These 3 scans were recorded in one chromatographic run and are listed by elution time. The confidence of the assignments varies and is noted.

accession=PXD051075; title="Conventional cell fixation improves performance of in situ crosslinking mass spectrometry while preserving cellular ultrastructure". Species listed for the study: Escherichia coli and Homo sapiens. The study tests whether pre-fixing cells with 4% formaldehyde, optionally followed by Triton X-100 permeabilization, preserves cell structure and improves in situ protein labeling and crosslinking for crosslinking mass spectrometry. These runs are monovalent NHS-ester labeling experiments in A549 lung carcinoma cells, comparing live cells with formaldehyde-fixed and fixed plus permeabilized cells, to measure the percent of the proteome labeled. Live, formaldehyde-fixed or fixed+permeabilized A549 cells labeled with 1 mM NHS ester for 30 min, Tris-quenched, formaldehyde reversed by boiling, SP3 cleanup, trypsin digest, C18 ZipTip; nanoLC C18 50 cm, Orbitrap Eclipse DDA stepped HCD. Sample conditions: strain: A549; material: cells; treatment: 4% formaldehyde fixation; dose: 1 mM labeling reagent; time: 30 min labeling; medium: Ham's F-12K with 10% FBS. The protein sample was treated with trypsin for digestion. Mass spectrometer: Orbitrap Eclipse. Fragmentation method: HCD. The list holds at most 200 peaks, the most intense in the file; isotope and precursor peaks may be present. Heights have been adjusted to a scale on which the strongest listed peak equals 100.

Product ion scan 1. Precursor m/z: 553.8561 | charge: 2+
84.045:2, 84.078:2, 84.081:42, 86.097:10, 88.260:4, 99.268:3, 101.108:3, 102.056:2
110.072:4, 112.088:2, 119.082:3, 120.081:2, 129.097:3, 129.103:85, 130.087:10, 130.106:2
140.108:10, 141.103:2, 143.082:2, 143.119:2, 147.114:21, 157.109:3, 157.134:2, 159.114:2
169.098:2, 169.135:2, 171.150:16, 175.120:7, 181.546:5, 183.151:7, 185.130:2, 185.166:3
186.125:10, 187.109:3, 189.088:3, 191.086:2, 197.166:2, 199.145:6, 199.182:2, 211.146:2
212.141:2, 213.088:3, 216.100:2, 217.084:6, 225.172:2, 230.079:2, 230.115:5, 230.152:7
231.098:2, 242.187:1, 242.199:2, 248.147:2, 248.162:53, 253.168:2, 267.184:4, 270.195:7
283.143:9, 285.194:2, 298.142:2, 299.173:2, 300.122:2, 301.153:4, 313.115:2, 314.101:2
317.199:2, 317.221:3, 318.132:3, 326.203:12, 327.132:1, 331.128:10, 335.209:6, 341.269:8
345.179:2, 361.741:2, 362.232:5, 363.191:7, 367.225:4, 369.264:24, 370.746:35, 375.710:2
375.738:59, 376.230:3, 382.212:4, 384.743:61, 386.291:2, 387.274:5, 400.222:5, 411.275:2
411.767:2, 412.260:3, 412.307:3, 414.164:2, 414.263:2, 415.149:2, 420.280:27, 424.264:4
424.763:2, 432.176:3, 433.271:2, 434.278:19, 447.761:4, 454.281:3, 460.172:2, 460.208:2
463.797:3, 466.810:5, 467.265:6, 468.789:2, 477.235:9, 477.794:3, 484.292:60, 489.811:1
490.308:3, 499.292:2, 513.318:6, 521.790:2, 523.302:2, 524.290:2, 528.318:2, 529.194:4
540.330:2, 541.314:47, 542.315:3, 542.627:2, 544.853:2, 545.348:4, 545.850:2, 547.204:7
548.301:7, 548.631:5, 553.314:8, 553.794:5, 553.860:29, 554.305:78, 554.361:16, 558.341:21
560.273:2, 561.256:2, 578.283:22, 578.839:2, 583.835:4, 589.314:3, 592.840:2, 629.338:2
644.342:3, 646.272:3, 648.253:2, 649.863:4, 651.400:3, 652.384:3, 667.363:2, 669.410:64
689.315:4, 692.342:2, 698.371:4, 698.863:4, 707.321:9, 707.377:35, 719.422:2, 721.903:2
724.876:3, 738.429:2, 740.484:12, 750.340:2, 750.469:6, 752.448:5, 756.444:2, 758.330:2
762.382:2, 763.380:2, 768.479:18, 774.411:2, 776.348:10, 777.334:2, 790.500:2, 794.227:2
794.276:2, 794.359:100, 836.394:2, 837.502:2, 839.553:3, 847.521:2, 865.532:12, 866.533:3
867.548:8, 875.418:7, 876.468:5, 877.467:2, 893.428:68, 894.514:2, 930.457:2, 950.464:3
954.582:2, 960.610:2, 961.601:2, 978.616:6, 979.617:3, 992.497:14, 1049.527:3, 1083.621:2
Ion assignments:
* 147.114 = y1
* 317.221 = y3
* 454.281 = y4
* 752.448 = y6
* 865.532 = y7
* 433.271 = y7++
* 978.616 = y8
* 489.811 = y8++
* 242.187 = b2
* 790.500 = b6
* 847.521 = b7
* 424.264 = b7++
* 960.610 = b8
* 129.103 = y1-H2O
* 130.087 = y1-NH3
* 101.108 = a1
* 544.853 = precursor-H2O++
* 545.348 = precursor-NH3++
* 553.860 = precursor++
* 84.081 = imm(K-NH3)
* 86.097 = imm(L/I)
* 110.072 = imm(H)
* 130.106 = y1-H2O 13C
* 424.763 = b7++ 13C
* 545.850 = precursor-NH3++ 13C
* 554.361 = precursor++ 13C
* 866.533 = y7 13C
* 979.617 = y8 13C
Leading candidate: KLLNK[+56.0262]HGIK (doubtful, 35%); alternatively another sequence or form (leaning, 65%)

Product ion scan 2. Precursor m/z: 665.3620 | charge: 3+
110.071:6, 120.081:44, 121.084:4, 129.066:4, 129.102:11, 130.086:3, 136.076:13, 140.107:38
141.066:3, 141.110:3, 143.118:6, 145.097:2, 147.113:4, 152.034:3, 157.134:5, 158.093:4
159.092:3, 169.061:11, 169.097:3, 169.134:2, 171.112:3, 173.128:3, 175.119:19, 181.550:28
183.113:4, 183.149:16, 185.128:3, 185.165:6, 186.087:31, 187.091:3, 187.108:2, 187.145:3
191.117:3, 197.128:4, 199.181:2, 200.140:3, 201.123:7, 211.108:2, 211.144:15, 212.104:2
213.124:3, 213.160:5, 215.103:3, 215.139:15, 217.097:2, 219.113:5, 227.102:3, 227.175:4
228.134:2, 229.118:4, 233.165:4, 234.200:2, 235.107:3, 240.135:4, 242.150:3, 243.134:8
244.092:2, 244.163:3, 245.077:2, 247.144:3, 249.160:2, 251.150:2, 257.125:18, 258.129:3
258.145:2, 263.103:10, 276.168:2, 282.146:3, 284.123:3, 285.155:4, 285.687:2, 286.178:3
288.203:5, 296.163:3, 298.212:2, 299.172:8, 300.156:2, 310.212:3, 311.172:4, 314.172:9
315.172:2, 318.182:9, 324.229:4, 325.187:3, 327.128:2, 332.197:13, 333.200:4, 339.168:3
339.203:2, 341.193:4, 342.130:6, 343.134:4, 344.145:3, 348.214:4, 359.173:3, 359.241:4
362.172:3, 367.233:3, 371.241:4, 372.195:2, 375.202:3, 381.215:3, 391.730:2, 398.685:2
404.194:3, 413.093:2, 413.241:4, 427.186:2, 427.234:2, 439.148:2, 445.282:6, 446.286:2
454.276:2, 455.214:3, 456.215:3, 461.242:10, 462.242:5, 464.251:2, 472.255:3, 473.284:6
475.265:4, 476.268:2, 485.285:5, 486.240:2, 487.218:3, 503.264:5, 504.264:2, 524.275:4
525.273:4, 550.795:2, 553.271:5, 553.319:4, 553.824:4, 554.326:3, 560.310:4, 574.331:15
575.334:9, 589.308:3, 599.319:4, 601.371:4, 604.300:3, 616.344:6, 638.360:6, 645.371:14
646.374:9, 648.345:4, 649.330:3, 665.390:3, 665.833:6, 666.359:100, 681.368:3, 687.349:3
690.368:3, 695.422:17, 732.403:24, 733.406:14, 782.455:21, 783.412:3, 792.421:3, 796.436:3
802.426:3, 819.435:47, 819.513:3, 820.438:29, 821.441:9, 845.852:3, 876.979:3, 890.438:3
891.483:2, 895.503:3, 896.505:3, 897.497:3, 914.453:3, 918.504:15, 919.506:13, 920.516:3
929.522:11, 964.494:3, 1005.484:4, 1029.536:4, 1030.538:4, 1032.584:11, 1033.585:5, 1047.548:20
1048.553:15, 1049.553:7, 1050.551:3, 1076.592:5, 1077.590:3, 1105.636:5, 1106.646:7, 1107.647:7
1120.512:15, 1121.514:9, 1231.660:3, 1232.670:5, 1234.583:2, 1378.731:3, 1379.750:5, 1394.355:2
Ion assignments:
* 175.119 = y1
* 288.203 = y2
* 359.241 = y3
* 473.284 = y4
* 574.331 = y5
* 645.371 = y6
* 732.403 = y7
* 819.435 = y8
* 918.504 = y9
* 1047.548 = y10
* 524.275 = y10++
* 1231.660 = y11
* 1378.731 = y12
* 186.087 = b2
* 257.125 = b3
* 404.194 = b4
* 503.264 = b5
* 616.344 = b6
* 1076.592 = b9
* 1029.536 = y10-H2O
* 681.368 = y12-NH3++
* 169.061 = b2-NH3
* 486.240 = b5-NH3
* 599.319 = b6-NH3
* 929.522 = b8-H2O
* 158.093 = a2
* 475.265 = a5
* 299.172 = int(NAL)
* 318.182 = int(AFV)
* 413.241 = int(K[+56.0262]EV)
* 445.282 = int(IFK[+56.0262])
* 461.242 = int(FK[+56.0262]E)
* 560.310 = int(FK[+56.0262]EV)
* 120.081 = imm(F)
* 121.084 = imm(F) 13C
* 187.091 = b2 13C
* 258.129 = b3 13C
* 446.286 = int(IFK[+56.0262]) 13C
* 462.242 = int(FK[+56.0262]E) 13C
* 476.268 = a5 13C
* 504.264 = b5 13C
* 575.334 = y5 13C
* 646.374 = y6 13C
* 733.406 = y7 13C
* 820.438 = y8 13C
* 821.441 = y8 13C2
* 919.506 = y9 13C
* 920.516 = y9 13C2
* 1030.538 = y10-H2O 13C
* 1048.553 = y10 13C
* 1049.553 = y10 13C2
* 1050.551 = y10 13C3
* 1077.590 = b9 13C
Leading candidate: GQAFVIFK[+56.0262]EVSSATNALR (fairly confident, 90%)

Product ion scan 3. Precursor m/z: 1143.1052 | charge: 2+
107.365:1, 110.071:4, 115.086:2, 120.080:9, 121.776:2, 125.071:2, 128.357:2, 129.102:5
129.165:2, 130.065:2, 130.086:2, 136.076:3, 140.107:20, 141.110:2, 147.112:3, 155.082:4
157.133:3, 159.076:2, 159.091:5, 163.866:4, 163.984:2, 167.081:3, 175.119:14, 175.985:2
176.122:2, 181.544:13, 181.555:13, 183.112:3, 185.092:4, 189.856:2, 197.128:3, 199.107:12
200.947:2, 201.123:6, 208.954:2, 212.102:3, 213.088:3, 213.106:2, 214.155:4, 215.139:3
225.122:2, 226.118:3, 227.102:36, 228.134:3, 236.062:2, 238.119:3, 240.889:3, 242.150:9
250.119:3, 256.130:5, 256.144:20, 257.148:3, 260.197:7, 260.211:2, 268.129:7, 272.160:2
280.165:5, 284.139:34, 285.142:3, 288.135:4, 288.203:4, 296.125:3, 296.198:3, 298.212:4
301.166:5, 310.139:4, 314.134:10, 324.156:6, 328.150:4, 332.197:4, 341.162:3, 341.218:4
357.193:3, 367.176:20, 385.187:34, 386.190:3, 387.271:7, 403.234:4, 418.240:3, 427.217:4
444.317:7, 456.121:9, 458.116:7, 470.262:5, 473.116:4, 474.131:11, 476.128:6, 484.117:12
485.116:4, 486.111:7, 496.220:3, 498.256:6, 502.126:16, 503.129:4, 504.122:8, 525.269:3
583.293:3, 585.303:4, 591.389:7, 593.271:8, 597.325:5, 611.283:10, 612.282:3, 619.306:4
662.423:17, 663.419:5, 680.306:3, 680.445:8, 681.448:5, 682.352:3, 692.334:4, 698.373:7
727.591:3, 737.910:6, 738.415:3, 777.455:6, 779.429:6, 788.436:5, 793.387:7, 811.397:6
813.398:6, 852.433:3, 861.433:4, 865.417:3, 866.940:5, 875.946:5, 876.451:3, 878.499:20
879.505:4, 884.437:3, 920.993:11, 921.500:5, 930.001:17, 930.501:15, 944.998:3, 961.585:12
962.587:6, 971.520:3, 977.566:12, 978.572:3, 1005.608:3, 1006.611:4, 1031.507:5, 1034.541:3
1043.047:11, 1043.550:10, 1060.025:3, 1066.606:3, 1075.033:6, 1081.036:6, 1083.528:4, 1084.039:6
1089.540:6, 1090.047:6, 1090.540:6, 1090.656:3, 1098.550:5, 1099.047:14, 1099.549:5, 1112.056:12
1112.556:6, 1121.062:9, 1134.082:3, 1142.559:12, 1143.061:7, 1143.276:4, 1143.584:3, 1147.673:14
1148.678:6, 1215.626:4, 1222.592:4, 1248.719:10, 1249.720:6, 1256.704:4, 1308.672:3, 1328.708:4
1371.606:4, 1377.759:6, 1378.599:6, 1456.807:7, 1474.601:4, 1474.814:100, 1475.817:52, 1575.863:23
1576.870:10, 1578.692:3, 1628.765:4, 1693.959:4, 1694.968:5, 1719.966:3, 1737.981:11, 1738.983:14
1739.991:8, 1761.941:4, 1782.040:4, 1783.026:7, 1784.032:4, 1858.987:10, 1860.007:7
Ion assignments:
* 147.112 = y1
* 260.197 = y2
* 444.317 = y3
* 591.389 = y4
* 662.423 = y5
* 777.455 = y6
* 878.499 = y7
* 977.566 = y8
* 1090.656 = y9
* 1147.673 = y10
* 1248.719 = y11
* 1377.759 = y12
* 1474.814 = y13
* 737.910 = y13++
* 1575.863 = y14
* 788.436 = y14++
* 1761.941 = y15
* 1858.987 = y16
* 930.001 = y16++
* 1043.047 = y18++
* 201.123 = b2
* 427.217 = b4
* 811.397 = b7
* 129.102 = y1-H2O
* 130.086 = y1-NH3
* 1456.807 = y13-H2O
* 779.429 = y14-H2O++
* 920.993 = y16-H2O++
* 1034.541 = y18-NH3++
* 183.112 = b2-H2O
* 280.165 = b3-H2O
* 692.334 = b6-H2O
* 793.387 = b7-H2O
* 272.160 = int(TGL)
* 296.125 = int(SPE-H2O)
* 310.139 = int(TPE-H2O)
* 314.134 = int(SPE)
* 324.156 = int(PEP)
* 328.150 = int(TPE)
* 367.176 = int(PWT-H2O)
* 385.187 = int(PWT)
* 403.234 = int(AFK[+56.0262])
* 498.256 = int(PETGL)
* 597.325 = int(PETGLV)
* 611.283 = int(PEPWT)
* 120.080 = imm(F)
* 159.091 = imm(W)
* 386.190 = int(PWT) 13C
* 612.282 = int(PEPWT) 13C
* 738.415 = y13++ 13C
* 879.505 = y7 13C
* 921.500 = y16-H2O++ 13C
* 930.501 = y16++ 13C
* 978.572 = y8 13C
* 1043.550 = y18++ 13C
* 1148.678 = y10 13C
* 1249.720 = y11 13C
* 1475.817 = y13 13C
* 1576.870 = y14 13C
Leading candidate: LSPEPWTPETGLVTDAFK[+56.0262]LK (fairly confident, 90%)